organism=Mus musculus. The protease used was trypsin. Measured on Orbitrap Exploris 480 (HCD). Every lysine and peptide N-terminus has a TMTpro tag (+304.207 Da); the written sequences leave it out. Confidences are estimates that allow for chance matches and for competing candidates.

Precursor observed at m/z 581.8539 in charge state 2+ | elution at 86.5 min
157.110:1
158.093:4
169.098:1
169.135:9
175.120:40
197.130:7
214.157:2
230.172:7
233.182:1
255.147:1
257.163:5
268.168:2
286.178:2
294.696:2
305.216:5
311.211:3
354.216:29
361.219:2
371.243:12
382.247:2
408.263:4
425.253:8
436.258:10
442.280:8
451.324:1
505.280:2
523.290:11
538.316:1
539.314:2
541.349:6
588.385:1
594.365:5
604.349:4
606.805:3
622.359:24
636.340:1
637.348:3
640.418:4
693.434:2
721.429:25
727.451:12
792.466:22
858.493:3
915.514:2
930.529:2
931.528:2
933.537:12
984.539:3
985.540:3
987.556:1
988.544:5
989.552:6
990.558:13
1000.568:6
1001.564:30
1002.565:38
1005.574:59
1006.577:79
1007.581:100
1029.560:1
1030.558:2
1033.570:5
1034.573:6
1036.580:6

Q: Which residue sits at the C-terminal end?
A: Arginine, written R.

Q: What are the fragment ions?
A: y1 +R = 175.12 | y3 +PV = 371.24 | y4 +A = 442.28 | y5 +V = 541.35 | y6 +V = 640.42 | y7 +S = 727.45 | b1 +M = 436.26 | b2 +S = 523.29 | b3 +V = 622.36 | b4 +V = 721.43 | b5 +A = 792.47 | y1-H2O = 157.11 | y1-NH3 = 158.09 | y2-NH3 = 257.16 | y3-NH3 = 354.22 | y4-NH3 = 425.25 | b2-H2O = 505.28 | b3-H2O = 604.35 | a1 = 408.26 | a3 = 594.37 | a4 = 693.43 | int(VAP) = 268.17 | int(SVV) = 286.18 | cleaved tag = 305.22

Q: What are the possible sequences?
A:
- MSVVAPVR (confidence 0.99)

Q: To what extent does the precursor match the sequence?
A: The calculated m/z comes out at 581.8505, for an error of +5.8 ppm.

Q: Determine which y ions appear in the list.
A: y1, y3, y4, y5, y6 and y7.

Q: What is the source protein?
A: Reticulon-4 (Rtn4, Q99P72), residues 357 to 364.